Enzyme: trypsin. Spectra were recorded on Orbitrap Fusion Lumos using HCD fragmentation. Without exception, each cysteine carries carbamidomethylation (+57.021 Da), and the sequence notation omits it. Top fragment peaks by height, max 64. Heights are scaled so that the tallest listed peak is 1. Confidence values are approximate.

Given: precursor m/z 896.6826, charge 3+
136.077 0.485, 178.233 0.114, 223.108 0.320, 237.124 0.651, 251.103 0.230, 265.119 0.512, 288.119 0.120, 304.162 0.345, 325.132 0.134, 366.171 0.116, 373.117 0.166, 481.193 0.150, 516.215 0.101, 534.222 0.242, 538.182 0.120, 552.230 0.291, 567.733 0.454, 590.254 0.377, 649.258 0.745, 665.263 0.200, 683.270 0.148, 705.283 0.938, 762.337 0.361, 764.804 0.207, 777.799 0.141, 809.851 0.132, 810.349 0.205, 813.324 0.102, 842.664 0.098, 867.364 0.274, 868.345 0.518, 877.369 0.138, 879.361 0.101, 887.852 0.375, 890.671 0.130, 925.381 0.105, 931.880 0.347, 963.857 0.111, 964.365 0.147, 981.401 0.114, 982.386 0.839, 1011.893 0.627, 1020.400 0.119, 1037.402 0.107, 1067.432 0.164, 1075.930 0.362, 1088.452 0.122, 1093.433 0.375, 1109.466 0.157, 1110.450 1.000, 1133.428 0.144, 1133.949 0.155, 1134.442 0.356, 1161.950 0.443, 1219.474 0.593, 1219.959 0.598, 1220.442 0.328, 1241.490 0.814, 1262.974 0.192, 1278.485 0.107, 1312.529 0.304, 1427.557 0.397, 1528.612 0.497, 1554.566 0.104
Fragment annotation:
mz,ion
649.26,y5
325.13,y5(2+)
762.34,y6
877.37,y7
1037.40,y8
1134.44,y9
567.73,y9(2+)
1278.49,y11
683.27,y12(2+)
809.85,y14(2+)
867.36,y15(2+)
931.88,y16(2+)
1011.89,y17(2+)
1075.93,y18(2+)
1133.43,y19(2+)
1161.95,y20(2+)
1219.47,y21(2+)
1262.97,y22(2+)
251.10,b2
538.18,b5
1554.57,b14
777.80,b14(2+)
963.86,b17(2+)
1020.40,b18(2+)
1067.43,y18-NH3(2+)
1219.96,b21-H2O(2+)
1220.44,b21-NH3(2+)
223.11,a2
890.67,parent-H2O(3+)
373.12,int. PCD
136.08,imm(Y)
810.35,y14(2+) iso1
964.37,b17(2+) iso1
What it could be:
1. YSDGDQCEDRPSGSPCDLPCCGR | 99%
Formula: C103H158N34O43S4
Error: +5.8 ppm
Bond coverage: 16 of 22
Another precursor seems to contribute: TYTDAMQNYNGNDER [z=2] - b2 265.12, y2 304.16, b4 481.19, b5 552.23, y5 590.25, y8 981.40, y9 1109.47